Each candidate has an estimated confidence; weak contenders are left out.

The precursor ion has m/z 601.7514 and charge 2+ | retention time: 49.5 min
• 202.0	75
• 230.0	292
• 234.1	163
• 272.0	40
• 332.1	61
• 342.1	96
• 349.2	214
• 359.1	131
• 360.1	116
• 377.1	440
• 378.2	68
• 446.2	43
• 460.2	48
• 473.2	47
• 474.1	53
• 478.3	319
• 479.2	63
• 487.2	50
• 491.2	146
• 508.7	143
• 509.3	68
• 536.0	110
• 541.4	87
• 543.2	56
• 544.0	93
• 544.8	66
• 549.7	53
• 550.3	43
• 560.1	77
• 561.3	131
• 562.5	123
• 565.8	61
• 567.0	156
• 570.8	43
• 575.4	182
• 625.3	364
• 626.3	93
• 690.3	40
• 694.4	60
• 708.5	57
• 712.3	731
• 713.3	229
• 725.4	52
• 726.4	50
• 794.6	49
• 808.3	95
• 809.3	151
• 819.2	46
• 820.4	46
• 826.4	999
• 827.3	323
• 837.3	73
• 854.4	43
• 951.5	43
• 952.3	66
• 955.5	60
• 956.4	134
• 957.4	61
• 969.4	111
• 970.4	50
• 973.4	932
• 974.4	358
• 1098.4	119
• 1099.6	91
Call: NDFNSFEDSK
Conf.: 99%
Runners-up: -
Modifications: none
Elemental formula: C51H71N13O21
Calculated mass: 1201.4887 Da
Matched intensity: 77%
Taxon: Mesomycoplasma hyopneumoniae
Neutral mass: 1201.488 Da
Marked peaks: y(2)+ = 234.1 | y(4)+ = 478.3 | y(5)+ = 625.3 | y(6)+ = 712.3 | y(7)+ = 826.4 | y(8)+ = 973.4 | y(8)++ = 487.2 | b(2)+ = 230.0 | b(3)+ = 377.1 | b(4)+ = 491.2 | b(6)+ = 725.4 | b(7)+ = 854.4 | b(8)+ = 969.4 | y(3)-NH3+ = 332.1 | y(4)-H2O+ = 460.2 | y(6)-H2O+ = 694.4 | y(7)-H2O+ = 808.3 | y(7)-NH3+ = 809.3 | y(8)-H2O+ = 955.5 | y(8)-NH3+ = 956.4 | b(3)-H2O+ = 359.1 | b(4)-H2O+ = 473.2 | b(4)-NH3+ = 474.1 | b(5)-NH3+ = 561.3 | b(7)-NH3+ = 837.3 | b(8)-H2O+ = 951.5 | b(8)-NH3+ = 952.3 | a(2)+ = 202.0 | y(3)+ or a(3)+ = 349.2 | b(3)+ isotope = 378.2 | y(4)+ isotope = 479.2 | y(5)+ isotope = 626.3 | y(6)+ isotope = 713.3 | y(7)+ isotope = 827.3 | y(8)-NH3+ isotope = 957.4 | b(8)+ isotope = 970.4 | y(8)+ isotope = 974.4

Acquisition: Species listed for the study: Mesomycoplasma hyopneumoniae 232 and Mycoplasma feriruminatoris. Sample conditions: strain: 232; material: cells; medium: Hayflick medium without glucose with 0.5% sodium pyruvate; time: 48 h growth. Protease used: trypsin. Instrument used: LTQ Orbitrap Velos. Fragmentation used: CID. The fragment scans are low resolution (about ±0.5 m/z).